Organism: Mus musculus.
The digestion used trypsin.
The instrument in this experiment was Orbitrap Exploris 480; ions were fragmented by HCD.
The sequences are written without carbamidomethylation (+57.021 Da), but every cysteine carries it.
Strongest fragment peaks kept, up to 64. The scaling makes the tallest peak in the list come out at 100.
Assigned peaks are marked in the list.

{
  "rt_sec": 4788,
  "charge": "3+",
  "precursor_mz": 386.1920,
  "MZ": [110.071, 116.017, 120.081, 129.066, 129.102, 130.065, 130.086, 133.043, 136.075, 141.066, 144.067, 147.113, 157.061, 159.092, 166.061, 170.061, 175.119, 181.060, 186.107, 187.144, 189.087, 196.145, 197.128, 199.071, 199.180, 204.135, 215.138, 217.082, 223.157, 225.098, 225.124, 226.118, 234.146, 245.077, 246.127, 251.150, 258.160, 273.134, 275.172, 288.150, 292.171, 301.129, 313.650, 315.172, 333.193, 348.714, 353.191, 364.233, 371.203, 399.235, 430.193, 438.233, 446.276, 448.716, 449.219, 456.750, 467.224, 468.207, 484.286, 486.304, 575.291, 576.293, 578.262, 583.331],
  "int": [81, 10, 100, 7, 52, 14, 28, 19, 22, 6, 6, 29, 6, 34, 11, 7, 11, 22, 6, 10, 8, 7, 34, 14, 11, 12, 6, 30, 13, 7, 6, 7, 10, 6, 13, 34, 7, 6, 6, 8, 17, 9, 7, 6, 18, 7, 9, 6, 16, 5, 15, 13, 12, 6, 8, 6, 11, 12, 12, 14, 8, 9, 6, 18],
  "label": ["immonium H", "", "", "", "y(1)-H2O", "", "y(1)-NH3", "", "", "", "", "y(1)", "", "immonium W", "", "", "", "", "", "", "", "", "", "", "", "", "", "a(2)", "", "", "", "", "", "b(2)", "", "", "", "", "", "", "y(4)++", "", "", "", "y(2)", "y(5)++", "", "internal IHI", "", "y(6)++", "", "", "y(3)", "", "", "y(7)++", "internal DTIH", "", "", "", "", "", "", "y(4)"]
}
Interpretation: DEDTIHIWK (confidence 0.99)
Chemical formula: C52H77N13O17 | Monoisotopic mass: 1155.5560 Da | Precursor mass error: -1.6 ppm | Share of listed intensity explained: 37% | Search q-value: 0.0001